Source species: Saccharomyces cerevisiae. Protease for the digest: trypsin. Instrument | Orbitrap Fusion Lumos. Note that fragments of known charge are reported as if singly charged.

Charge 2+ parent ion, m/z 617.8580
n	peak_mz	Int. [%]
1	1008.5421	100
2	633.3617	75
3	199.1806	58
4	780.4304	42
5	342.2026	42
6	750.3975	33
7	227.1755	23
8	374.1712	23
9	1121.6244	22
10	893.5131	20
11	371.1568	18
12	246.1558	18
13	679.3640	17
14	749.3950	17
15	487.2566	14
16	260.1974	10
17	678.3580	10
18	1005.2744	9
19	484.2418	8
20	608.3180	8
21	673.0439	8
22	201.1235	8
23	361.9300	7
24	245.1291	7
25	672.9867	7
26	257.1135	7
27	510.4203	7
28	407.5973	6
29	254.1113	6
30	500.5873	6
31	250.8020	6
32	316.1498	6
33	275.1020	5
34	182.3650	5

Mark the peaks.
1008.5421 -> y8; 633.3617 -> y5; 199.1806 -> a2; 780.4304 -> y6; 342.2026 -> b3; 227.1755 -> b2; 374.1712 -> internal PFE; 1121.6244 -> y9; 893.5131 -> y7; 487.2566 -> internal PFEI; 260.1974 -> y2; 245.1291 -> internal FP

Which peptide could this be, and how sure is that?
1) ILDLFPFEIK, almost certain

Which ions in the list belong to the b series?
b2 and b3.

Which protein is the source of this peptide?
Cell morphogenesis protein PAG1 (TAO3, P40468), residues 1547 to 1556.